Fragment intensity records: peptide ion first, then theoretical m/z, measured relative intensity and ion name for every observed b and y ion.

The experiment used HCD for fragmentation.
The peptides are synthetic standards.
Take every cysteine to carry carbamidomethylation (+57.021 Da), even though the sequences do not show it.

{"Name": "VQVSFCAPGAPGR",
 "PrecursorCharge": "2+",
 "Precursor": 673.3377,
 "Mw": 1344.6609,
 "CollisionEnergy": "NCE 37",
 "peaks": [[175.1190, 130, "y1"], [228.1343, 999, "b2"], [232.1404, 10, "y2"], [277.6559, 20, "y6²⁺"], [327.2027, 100, "b3"], [329.1932, 310, "y3"], [400.2303, 40, "y4"], [414.2347, 20, "b4"], [457.2518, 60, "y5"], [554.3045, 769, "y6"], [625.3416, 280, "y7"], [785.3723, 450, "y8"], [932.4407, 300, "y9"], [1019.4727, 799, "y10"], [1118.5411, 589, "y11"], [1246.5997, 10, "y12"]]}

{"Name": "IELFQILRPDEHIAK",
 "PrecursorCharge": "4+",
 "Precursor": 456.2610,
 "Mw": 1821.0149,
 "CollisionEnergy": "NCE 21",
 "peaks": [[147.1128, 25, "y1"], [218.1499, 38, "y2"], [243.1339, 645, "b2"], [299.1714, 114, "y5²⁺"], [331.2340, 25, "y3"], [356.2180, 51, "b3"], [397.8997, 13, "y10³⁺"], [405.2112, 13, "y7²⁺"], [440.5858, 63, "y11³⁺"], [483.2618, 139, "y8²⁺"], [489.6087, 341, "y12³⁺"], [503.2864, 13, "b4"], [507.3108, 13, "b8²⁺"], [527.3033, 632, "y13³⁺"], [539.8038, 367, "y9²⁺"], [559.3104, 25, "b14³⁺"], [570.3176, 76, "y14³⁺"], [596.3458, 582, "y10²⁺"], [613.3506, 38, "b10²⁺"], [631.3450, 13, "b5"], [660.3751, 999, "y11²⁺"], [733.9094, 455, "y12²⁺"], [809.4152, 63, "y7"]]}

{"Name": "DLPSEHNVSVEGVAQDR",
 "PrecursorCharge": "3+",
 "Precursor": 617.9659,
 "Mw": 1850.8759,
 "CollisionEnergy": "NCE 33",
 "peaks": [[175.1190, 260, "y1"], [229.1183, 290, "b2"], [245.1244, 40, "y4²⁺"], [290.1459, 110, "y2"], [294.6586, 30, "y5²⁺"], [323.1694, 10, "y6²⁺"], [387.6907, 20, "y7²⁺"], [418.2045, 270, "y3"], [489.2416, 859, "y4"], [588.3100, 190, "y5"], [645.3315, 999, "y6"], [655.8260, 100, "y12²⁺"], [679.3046, 20, "b6"], [720.3473, 20, "y13²⁺"], [763.8633, 50, "y14²⁺"], [774.3741, 639, "y7"], [793.3475, 50, "b7"], [812.3897, 470, "y15²⁺"], [873.4424, 170, "y8"], [892.4159, 70, "b8"], [960.4745, 260, "y9"], [979.4479, 120, "b9"], [1059.5430, 60, "y10"], [1078.5164, 30, "b10"], [1173.5858, 80, "y11"], [1207.5590, 10, "b11"], [1264.5804, 30, "b12"], [1310.6448, 10, "y12"]]}

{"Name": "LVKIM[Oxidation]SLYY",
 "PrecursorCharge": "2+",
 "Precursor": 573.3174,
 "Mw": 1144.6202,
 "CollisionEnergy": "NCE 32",
 "peaks": [[182.0812, 999, "y1"], [213.1598, 200, "b2"], [344.7068, 110, "b6²⁺"], [345.1445, 619, "y2"], [454.3388, 90, "b4"], [601.3742, 100, "b5"], [688.4062, 500, "b6"], [801.4903, 370, "b7"], [933.4750, 230, "y7"], [964.5536, 100, "b8"]]}